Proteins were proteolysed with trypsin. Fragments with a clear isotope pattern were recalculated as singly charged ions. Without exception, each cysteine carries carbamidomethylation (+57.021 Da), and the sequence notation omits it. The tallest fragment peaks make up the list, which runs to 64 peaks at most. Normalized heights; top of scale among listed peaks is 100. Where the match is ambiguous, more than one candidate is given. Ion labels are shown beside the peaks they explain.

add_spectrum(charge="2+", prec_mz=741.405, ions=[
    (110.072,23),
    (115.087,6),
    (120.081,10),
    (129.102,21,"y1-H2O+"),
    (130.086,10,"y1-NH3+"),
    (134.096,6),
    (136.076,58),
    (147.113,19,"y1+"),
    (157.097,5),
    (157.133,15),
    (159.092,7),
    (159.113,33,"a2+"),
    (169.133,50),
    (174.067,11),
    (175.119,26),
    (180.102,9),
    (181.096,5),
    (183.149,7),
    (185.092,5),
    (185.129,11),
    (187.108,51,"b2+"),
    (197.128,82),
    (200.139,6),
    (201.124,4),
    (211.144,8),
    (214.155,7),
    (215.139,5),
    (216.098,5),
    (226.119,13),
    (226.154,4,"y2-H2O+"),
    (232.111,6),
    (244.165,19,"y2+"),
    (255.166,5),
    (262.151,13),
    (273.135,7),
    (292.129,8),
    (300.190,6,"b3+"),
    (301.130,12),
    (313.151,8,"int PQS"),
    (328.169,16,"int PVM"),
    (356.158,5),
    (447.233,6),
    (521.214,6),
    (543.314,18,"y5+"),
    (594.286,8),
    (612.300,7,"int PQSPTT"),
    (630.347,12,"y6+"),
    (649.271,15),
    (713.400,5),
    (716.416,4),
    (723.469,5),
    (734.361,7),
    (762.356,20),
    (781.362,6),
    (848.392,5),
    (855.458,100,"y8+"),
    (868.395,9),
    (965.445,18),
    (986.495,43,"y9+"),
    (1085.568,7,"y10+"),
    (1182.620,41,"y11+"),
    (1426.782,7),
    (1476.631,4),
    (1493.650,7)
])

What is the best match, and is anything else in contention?
SVIPVMPQSPTTPK (99%)